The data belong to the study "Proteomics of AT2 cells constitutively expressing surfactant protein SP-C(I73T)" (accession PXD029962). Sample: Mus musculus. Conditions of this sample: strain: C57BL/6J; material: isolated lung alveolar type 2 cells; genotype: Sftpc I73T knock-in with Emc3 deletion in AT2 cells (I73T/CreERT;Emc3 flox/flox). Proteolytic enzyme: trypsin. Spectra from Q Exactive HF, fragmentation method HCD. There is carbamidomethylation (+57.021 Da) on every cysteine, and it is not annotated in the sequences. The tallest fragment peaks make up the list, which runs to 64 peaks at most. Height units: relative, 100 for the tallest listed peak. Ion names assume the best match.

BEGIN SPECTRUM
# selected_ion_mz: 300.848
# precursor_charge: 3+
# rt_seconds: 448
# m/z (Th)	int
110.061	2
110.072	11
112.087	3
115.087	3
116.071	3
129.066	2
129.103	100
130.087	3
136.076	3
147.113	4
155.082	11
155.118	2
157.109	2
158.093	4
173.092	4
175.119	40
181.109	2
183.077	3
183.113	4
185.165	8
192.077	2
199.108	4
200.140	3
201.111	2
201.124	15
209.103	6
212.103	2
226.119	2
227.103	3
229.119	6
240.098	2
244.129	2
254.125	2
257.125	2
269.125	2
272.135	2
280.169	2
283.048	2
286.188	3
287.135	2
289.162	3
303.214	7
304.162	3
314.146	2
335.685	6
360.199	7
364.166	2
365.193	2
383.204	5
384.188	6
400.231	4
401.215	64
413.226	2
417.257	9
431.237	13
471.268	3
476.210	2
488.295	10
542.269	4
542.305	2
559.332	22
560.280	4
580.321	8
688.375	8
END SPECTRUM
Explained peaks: immonium R-NH3 at 112.087, y1-H2O at 129.103, y1-NH3 at 130.087, y1 at 147.113, a2 at 185.165, y5^2+ at 280.169, y2-NH3 at 286.188, y2 at 303.214, y6-H2O^2+ at 335.685, y3-NH3 at 400.231, y3 at 417.257, y4-NH3 at 471.268, y4 at 488.295, y5-NH3 at 542.305, y5 at 559.332, y6 at 688.375
Candidate peptides:
1) IVEAANRK, probability 99%
PTMs: none
Formula: C38H69N13O12
Matched intensity: 41%
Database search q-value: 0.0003
Protein match: NADH dehydrogenase [ubiquinone] 1 alpha subcomplex assembly factor 2 (Ndufaf2, Q59J78)
Taxon: Mus musculus
Observed mass: 899.522 Da
Stretches of unproven order: I1-V2